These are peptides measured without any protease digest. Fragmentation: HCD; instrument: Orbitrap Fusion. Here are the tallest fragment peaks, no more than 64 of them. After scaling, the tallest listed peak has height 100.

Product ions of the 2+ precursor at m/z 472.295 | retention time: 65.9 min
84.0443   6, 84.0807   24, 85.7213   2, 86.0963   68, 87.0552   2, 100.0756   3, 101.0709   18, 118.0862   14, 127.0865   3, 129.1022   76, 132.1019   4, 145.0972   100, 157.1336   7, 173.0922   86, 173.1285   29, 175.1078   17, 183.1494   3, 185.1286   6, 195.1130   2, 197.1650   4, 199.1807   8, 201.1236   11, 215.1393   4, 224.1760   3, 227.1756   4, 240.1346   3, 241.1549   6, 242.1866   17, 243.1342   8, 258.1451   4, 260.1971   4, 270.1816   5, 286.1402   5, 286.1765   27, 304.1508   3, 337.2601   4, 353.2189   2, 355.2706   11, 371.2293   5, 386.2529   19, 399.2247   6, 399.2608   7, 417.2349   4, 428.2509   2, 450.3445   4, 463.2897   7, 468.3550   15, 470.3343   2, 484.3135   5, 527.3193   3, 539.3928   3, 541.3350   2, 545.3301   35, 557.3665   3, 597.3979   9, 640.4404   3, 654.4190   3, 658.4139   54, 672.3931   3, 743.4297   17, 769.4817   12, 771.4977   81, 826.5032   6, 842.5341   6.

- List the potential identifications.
  TALLKIEGV, 0.99

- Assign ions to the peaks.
  118.0862 is y1 | 175.1078 is y2 | 304.1508 is y3 | 417.2349 is y4 | 545.3301 is y5 | 658.4139 is y6 | 771.4977 is y7 | 386.2529 is y7^2 | 842.5341 is y8 | 173.0922 is b2 | 286.1765 is b3 | 399.2608 is b4 | 640.4404 is b6 | 769.4817 is b7 | 826.5032 is b8 | 100.0756 is y1-H2O | 286.1402 is y3-H2O | 399.2247 is y4-H2O | 527.3193 is y5-H2O | 145.0972 is a2 | 463.2897 is precursor-H2O^2 | 157.1336 is AL-CO internal | 185.1286 is AL internal | 199.1807 is LL-CO internal | 215.1393 is IE-CO internal | 227.1756 is LL internal | 242.1866 is LK internal | 243.1342 is IE internal | 353.2189 is KIE-H2O internal | 355.2706 is LLK internal | 371.2293 is KIE internal | 428.2509 is KIEG internal | 468.3550 is LLKI internal | 484.3135 is LKIE internal | 84.0443 is imm. E-H2O | 84.0807 is imm. K-NH3 | 86.0963 is imm. L/I

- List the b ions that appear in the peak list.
  b2, b3, b4, b6, b7 and b8.